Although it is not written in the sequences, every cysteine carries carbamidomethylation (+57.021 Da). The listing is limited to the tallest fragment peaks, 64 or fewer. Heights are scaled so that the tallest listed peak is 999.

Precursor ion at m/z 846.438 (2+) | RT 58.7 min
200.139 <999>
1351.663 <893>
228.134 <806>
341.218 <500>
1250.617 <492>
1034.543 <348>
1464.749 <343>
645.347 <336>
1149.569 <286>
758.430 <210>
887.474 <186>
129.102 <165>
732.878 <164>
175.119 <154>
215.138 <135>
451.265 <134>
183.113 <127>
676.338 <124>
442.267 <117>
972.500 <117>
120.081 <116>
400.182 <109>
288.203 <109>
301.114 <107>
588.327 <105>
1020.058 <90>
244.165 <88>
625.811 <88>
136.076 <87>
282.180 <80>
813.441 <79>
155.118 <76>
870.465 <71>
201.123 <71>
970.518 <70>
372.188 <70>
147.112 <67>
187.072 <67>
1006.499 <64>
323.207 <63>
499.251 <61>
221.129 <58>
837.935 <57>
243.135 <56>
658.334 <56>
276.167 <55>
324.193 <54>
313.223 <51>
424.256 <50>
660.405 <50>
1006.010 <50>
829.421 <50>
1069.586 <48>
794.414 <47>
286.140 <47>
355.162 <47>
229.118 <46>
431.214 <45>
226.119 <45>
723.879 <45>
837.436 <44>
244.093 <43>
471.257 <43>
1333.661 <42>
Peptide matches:
- NLLTTDFEIGHYIR - 99%
Molecular formula: C77H118N20O23 | Share of listed intensity explained: 77% | Bonds covered: 12 of 13 | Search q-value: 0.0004 | Precursor neutral mass: 1690.861 Da
Ions assigned: immonium F at 120.081 | immonium Y at 136.076 | y1+ at 175.119 | a2+ at 200.139 | int. LT at 215.138 | b2+ at 228.134 | int. EI at 243.135 | y2+ at 288.203 | a3+ at 313.223 | b3-H2O+ at 323.207 | b3-NH3+ at 324.193 | b3+ at 341.218 | b4-H2O+ at 424.256 | int. LTTD at 431.214 | b4+ at 442.267 | y3+ at 451.265 | y4+ at 588.327 | y10++ at 625.811 | y5+ at 645.347 | b6+ at 658.334 | y11++ at 676.338 | y12-H2O++ at 723.879 | y12++ at 732.878 | y6+ at 758.430 | precursor-H2O++ at 837.436 | precursor-NH3++ at 837.935 | y7+ at 887.474 | y8+ at 1034.543 | y9+ at 1149.569 | y10+ at 1250.617 | y11-H2O+ at 1333.661 | y11+ at 1351.663 | y12+ at 1464.749
Looks chimeric with: GGGEVVVTVNPVESLKPVDLTDQGK (3+), giving y1+ at 147.112 | b4+ at 301.114 | b5+ at 400.182 | b6+ at 499.251 | y9+ at 972.500

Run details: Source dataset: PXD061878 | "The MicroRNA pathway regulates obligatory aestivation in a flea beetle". organism=Psylliodes chrysocephalus. Sample conditions: material: whole body, adult females (pool of 4). Protein digestion was performed with trypsin. Fragmentation was carried out by HCD, with Q Exactive as the instrument.